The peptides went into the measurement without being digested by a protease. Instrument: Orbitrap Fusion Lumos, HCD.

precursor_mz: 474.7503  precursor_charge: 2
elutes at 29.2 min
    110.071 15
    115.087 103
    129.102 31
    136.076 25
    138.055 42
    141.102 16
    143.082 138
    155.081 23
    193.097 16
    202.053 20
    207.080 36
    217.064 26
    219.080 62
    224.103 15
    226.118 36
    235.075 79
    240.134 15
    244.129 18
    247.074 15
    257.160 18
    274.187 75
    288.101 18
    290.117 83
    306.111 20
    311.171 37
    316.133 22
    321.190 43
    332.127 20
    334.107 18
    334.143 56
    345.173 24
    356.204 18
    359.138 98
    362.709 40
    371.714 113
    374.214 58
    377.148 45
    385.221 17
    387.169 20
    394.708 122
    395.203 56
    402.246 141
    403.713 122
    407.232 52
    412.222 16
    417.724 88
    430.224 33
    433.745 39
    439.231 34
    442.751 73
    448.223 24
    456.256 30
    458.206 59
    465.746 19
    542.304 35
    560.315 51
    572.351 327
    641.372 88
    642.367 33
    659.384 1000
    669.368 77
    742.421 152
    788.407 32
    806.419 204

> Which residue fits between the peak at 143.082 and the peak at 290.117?
Observed 147.035, residue mass 147.035, matched to methionine (M) with oxidation.

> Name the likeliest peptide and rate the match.
1. AAM[+15.9949]SVAQRV	very strong

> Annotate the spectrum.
{"a2": 115.087, "b2": 143.082, "int(M[+15.9949]S-CO)": 207.080, "int(M[+15.9949]S-H2O)": 217.064, "int(AM[+15.9949])": 219.080, "b3-CH4SO": 226.118, "int(M[+15.9949]S)": 235.075, "y2-NH3": 257.160, "y2": 274.187, "int(AM[+15.9949]S-H2O)": 288.101, "b3": 290.117, "int(AM[+15.9949]S)": 306.111, "int(M[+15.9949]SV-H2O)": 316.133, "y6-H2O^2+": 321.190, "int(M[+15.9949]SV)": 334.143, "int(AQR)": 356.204, "b4-H2O": 359.138, "y7-CH4SO^2+": 371.714, "b4": 377.148, "y3-NH3": 385.221, "y7-H2O^2+": 394.708, "y7-NH3^2+": 395.203, "y3": 402.246, "y7^2+": 403.713, "y8-CH4SO^2+": 407.232, "b5-CH4SO": 412.222, "y8-H2O^2+": 430.224, "y8^2+": 439.231, "p-CH4SO^2+": 442.751, "y4-NH3": 456.256, "b5-H2O": 458.206, "p-H2O^2+": 465.746, "y5": 572.351, "y6-H2O": 641.372, "y6": 659.384, "y7-CH4SO": 742.421, "y7-H2O": 788.407, "y7": 806.419}

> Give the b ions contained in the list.
b2, b3 and b4.

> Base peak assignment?
You are looking at y6 at m/z 659.384, which corresponds to the last 6 residues (SVAQRV), charge 1+.

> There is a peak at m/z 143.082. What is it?
The peak at m/z 143.082 is assigned to b2, which represents the first 2 residues (AA), charge 1+.

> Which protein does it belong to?
ATP-dependent RNA helicase DHX15 (DHX15, O43143), residues 197 to 205.